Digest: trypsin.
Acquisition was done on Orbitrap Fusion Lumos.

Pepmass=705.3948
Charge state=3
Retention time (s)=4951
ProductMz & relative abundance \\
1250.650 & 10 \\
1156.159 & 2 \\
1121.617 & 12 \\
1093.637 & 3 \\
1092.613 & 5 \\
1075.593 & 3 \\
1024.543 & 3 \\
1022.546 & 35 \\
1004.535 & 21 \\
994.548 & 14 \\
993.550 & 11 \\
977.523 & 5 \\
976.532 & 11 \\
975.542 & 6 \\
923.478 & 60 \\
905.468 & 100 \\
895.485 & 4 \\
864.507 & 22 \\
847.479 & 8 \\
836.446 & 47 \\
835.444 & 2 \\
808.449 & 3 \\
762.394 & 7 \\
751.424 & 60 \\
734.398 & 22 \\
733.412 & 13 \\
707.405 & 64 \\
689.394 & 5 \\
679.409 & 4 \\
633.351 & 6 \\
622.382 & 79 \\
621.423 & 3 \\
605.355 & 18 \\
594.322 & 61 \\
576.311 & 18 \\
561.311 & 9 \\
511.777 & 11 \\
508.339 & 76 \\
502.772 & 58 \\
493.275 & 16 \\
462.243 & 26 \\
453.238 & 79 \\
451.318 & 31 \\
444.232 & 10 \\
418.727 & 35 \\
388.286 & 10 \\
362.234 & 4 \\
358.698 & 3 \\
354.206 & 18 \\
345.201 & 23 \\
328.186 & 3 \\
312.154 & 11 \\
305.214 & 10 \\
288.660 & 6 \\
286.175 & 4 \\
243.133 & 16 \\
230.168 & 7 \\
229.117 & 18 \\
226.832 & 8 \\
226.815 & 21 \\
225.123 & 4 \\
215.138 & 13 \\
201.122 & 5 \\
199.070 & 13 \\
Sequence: (+304.21)-GMTLESVVELENGK(+304.21)
Match probability: 99%
Molecular formula: C79[13C]14H158N18[15N]4O30S
Theoretical neutral mass: 2113.1586 Da
Share of listed intensity explained: 70%
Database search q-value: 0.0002
Precursor neutral mass: 2113.163 Da
Order not shown by the fragments: none
Peak annotations: internal VE-CO 201.122 | internal TL 215.138 | internal LE-H2O 225.123 | internal VE 229.117 | internal LE 243.133 | internal SVV 286.175 | cleaved tag 305.214 | internal VVE 328.186 | b1 362.234 | y1 451.318 | b2 493.275 | y2 508.339 | b3-H2O 576.311 | b3 594.322 | y3-NH3 605.355 | y3 622.382 | a4 679.409 | b4-H2O 689.394 | b4 707.405 | y4-H2O 733.412 | y4-NH3 734.398 | y4 751.424 | a5 808.449 | b5 836.446 | y5-NH3 847.479 | y5 864.507 | a6 895.485 | b6-H2O 905.468 | b6 923.478 | y6-H2O 975.542 | y6 993.550 | a7 994.548 | b7-H2O 1004.535 | b7 1022.546 | y7-NH3 1075.593 | y7 1092.613 | b8 1121.617 | b9 1250.650